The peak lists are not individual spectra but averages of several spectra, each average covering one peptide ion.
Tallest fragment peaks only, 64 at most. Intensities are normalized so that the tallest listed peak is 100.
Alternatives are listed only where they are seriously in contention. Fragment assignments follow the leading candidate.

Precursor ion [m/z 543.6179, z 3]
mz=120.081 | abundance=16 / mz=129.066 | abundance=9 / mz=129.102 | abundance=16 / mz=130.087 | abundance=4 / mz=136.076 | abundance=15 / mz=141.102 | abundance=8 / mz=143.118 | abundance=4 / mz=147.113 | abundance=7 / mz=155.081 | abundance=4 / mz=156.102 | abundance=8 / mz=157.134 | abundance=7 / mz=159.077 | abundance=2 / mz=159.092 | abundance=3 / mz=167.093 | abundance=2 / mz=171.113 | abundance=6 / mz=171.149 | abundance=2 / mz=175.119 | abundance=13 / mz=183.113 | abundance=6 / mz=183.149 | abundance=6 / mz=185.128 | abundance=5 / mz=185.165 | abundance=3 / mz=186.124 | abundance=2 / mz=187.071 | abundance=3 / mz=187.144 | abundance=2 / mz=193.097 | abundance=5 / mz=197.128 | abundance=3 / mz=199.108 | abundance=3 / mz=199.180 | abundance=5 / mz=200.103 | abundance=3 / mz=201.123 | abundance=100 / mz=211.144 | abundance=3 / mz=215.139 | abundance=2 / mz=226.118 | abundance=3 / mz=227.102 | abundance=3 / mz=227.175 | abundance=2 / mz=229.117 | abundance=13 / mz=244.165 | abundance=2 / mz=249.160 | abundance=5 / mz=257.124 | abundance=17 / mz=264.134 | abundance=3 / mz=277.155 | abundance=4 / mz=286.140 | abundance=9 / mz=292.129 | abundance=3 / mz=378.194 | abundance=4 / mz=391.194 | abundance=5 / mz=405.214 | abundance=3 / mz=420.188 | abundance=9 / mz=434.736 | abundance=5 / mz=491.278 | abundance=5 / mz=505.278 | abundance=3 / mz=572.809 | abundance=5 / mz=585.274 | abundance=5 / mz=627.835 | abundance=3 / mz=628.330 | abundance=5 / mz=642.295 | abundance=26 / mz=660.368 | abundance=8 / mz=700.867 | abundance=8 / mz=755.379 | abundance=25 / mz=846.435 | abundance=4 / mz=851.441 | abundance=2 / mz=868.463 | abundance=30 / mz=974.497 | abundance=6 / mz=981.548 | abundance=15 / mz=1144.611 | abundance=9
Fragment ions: 175.12 y1, 391.19 y3, 585.27 y4, 642.30 y5, 755.38 y6, 378.19 y6(2+), 868.46 y7, 434.74 y7(2+), 981.55 y8, 491.28 y8(2+), 1144.61 y9, 572.81 y9(2+), 700.87 y12(2+), 505.28 y13(3+), 229.12 b2, 286.14 b3, 851.44 y7-NH3, 627.84 y10-H2O(2+), 628.33 y10-NH3(2+), 201.12 a2, 129.07 GA internal, 143.12 IG-CO internal, 171.11 IG internal, 199.18 II-CO internal, 200.10 AQ internal, 227.18 II internal, 249.16 YI-CO internal, 257.12 GAQ internal, 264.13 QY-CO internal, 277.16 YI internal, 292.13 QY internal, 405.21 QYI internal, 420.19 GAQY internal, 136.08 immonium Y
Sequence: DIGAQYIIIGH(cam)SER (high, 99%)
Mods: carbamidomethylation on H11
Theoretical neutral mass: 1627.8318 Da
Cleavages seen: 11 of 13
Protein match: Triosephosphate isomerase (tpiA, P0A858)

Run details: The sample material stems from Escherichia coli. How were the ions fragmented? By HCD.